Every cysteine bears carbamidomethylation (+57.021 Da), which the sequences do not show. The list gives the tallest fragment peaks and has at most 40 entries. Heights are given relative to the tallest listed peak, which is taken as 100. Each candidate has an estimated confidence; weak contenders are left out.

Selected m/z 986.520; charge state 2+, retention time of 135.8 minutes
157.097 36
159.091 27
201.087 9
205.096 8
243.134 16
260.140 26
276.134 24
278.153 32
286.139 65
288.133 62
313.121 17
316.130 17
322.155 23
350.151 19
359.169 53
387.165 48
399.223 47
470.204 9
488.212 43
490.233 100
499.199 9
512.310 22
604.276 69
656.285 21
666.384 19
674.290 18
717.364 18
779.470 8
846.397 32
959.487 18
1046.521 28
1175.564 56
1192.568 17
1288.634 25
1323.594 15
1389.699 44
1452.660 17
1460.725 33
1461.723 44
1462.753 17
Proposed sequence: GVELLATIESIEINPDMK 99%
Modified residues: none
Monoisotopic mass: 1971.0234 Da
Intensity explained: 59%
Bond coverage: 14 of 17
From protein: Flagellar P-ring protein (flgI, Q6MQD7)
Organism: Bdellovibrio bacteriovorus
Neutral mass: 1971.025 Da
Order not fixed by the main ion series: G1-V2, P15-D16, M17-K18
What each peak is: {"y2": 278.153, "y4": 490.233, "y5": 604.276, "y6": 717.364, "y7": 846.397, "y8": 959.487, "y9": 1046.521, "y10": 1175.564, "y11": 1288.634, "y12": 1389.699, "y13": 1460.725, "b2": 157.097, "b3": 286.139, "b4": 399.223, "b5": 512.310, "b7-H2O": 666.384, "b8-H2O": 779.470, "internal-EL": 243.134, "y13 isotope": 1461.723}

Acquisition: The sample: organism: Bdellovibrio bacteriovorus; material: cells; extract: whole cell extract; method: Q Exactive, HCD, 120 min gradient. The peptides result from digestion with trypsin. Dissociation method: HCD.